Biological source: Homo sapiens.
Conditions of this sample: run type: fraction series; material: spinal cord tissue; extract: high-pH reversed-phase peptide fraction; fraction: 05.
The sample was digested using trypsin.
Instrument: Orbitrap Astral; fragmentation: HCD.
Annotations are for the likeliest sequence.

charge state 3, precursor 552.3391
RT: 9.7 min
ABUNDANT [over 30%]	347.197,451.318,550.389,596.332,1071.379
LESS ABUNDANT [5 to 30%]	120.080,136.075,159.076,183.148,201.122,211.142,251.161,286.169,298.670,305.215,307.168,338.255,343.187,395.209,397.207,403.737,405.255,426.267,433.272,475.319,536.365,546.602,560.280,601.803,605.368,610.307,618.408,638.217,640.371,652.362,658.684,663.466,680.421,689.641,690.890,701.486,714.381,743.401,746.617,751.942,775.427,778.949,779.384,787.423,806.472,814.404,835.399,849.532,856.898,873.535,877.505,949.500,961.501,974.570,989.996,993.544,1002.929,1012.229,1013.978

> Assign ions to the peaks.
136.08: immonium Y
305.22: whole tag
397.21: int(PIAD)
433.27: b1
451.32: y1
550.39: y2
596.33: b2
663.47: y3
806.47: b4
849.53: y5
877.51: b5

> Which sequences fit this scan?
(+304.21)-QYPIADLVK(+304.21)
Estimated confidence: 99%
Other contenders: none

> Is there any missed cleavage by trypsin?
It has none.

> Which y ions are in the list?
y1, y2, y3 and y5.

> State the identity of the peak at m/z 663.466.
The signal at m/z 663.466 is annotated y3: the last 3 residues (LVK), charge 1+.

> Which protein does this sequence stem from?
NAD(P) transhydrogenase, mitochondrial (NNT, Q13423), residues 941 to 949.